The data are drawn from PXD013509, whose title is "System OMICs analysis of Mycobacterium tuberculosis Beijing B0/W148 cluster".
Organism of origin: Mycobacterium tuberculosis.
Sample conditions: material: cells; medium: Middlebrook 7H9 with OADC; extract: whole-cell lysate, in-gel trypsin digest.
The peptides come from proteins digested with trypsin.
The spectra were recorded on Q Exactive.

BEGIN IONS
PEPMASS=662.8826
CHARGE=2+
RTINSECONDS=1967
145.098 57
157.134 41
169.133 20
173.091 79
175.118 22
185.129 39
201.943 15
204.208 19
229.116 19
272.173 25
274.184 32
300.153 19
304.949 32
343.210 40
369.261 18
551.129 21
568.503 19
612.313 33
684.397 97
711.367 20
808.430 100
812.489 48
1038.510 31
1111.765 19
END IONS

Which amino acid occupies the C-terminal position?
That is arginine (R).

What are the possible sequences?
  ALDNVKPALEVR 0.99

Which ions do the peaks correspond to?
{"y6": 684.397, "y7": 812.489, "a2": 157.134, "b2": 185.129, "y2": 274.184, "y1": 175.118, "b3": 300.153}

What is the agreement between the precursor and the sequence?
Expected m/z 662.8828; deviation -0.3 ppm.

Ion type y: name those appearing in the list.
y1, y2, y6 and y7.